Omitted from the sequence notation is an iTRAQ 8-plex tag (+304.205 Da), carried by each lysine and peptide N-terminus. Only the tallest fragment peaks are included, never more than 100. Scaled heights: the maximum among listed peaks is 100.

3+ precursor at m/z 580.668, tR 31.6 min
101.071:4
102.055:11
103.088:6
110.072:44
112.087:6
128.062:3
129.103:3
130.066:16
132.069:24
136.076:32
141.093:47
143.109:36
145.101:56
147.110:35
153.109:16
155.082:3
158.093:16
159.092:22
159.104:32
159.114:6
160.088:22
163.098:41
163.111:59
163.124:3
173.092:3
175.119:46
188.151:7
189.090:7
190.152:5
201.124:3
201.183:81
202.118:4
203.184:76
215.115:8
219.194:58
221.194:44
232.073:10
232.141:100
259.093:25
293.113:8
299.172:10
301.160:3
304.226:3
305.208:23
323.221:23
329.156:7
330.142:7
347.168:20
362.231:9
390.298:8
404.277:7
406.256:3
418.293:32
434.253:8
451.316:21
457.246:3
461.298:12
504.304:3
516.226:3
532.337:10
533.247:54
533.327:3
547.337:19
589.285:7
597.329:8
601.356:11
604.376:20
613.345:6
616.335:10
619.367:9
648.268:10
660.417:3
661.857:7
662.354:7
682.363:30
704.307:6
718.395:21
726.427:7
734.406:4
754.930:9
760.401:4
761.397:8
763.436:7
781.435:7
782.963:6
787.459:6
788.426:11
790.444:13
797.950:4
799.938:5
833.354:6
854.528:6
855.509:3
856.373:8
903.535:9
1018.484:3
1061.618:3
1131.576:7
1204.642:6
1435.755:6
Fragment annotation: 175.119 is y1, 232.141 is y2, 347.168 is y3, 533.247 is y4, 648.268 is y5, 597.329 is y7++, 661.857 is y8++, 418.293 is b1, 547.337 is b2, 660.417 is b3, 604.376 is b5++, 754.930 is b7++, 158.093 is y1-NH3, 215.115 is y2-NH3, 329.156 is y3-H2O, 330.142 is y3-NH3, 516.226 is y4-NH3, 390.298 is a1, 734.406 is internal-KDW, 112.087 is imm. R-NH3, 159.092 is imm. W, 662.354 is y8++ M+1
Rank 1: IQ(+0.98)LKDWN(+0.98)GR (99%)
Mods: deamidation on Q2 and deamidation on N7
Chemical formula: C64[13C]14H126N20[15N]2O22
Calculated monoisotopic mass: 1738.9827 Da
Precursor neutral mass: 1738.982 Da

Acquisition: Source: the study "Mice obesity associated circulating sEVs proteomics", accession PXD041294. Conditions of this sample: organism: Mus musculus; strain: C57BL/6; material: circulating small extracellular vesicles from blood; extract: ultracentrifugation-purified small extracellular vesicles, tryptic peptides; diet: control diet and high fat diet samples mixed (iTRAQ). The enzyme used for digestion was trypsin. The mass spectrometer used for acquisition was Q Exactive.